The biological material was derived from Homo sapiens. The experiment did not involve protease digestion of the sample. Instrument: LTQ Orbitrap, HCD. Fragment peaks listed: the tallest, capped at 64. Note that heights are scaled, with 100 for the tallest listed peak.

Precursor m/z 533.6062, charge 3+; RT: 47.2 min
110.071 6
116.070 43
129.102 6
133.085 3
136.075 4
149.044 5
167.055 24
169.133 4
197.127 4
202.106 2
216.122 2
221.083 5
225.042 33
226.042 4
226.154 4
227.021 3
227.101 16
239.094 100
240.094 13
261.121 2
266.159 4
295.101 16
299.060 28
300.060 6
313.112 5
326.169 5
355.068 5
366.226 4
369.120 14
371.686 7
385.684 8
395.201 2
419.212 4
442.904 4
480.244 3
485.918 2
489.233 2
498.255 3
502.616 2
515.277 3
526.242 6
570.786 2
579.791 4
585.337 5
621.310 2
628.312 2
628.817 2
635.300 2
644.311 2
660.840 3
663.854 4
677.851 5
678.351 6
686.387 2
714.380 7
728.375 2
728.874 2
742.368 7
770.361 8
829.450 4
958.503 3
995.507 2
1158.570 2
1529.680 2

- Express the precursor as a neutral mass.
  Using (m/z − 1.00728) × 3, the mass is 1597.797 Da.

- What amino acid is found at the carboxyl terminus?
  That is proline (P).

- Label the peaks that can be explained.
  116.070 y1 +P; 266.159 b2 +HK; 395.201 b3 +E; 526.242 b4 +M; 770.361 b6 +PF; 385.684 b6^2+; 995.507 b8 +PK; 498.255 b8^2+; 1158.570 b9 +Y; 579.791 b9^2+; 628.312 b10^2+ +P; 677.851 b11^2+ +V; 742.368 b12^2+ +E; 227.101 y2-H2O; 326.169 y3-H2O; 714.380 y6-H2O; 958.503 y8-H2O; 480.244 y8-NH3^2+; 570.786 b9-H2O^2+; 489.233 int(YPVE); 585.337 int(PKYPV); 110.071 immonium H; 136.075 immonium Y; 628.817 b10^2+ isotope; 678.351 b11^2+ isotope

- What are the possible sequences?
  - HKEMPFPKYPVEP (firm)

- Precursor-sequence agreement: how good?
  The m/z should be 533.6060 in theory, so the error is +0.3 ppm.